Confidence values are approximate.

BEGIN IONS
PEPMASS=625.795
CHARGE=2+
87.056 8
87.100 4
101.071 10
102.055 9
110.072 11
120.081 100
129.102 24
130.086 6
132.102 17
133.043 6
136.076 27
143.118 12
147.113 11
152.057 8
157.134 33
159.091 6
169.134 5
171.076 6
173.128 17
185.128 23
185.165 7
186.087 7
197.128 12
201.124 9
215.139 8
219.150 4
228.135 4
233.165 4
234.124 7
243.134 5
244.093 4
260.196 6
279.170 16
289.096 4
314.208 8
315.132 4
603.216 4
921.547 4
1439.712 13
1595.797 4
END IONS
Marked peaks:
87.056,immonium N
101.071,immonium Q
102.055,immonium E
120.081,immonium F
132.102,y1+
133.043,immonium C(cam)
157.134,a2+
185.128,b2+
279.170,y2+
315.132,internal ANE
Leading candidate: AIANEC(+57.02)QANFI
Probability: 0.45
Measured neutral mass: 1249.575 Da

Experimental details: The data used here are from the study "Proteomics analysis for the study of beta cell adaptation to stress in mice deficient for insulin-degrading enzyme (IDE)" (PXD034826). The biological material was derived from Mus musculus. Sample conditions: strain: NOD; material: pancreatic islets. Protease used: trypsin. Spectrometer: timsTOF. The software merged each recognised isotope cluster into one peak at charge 1.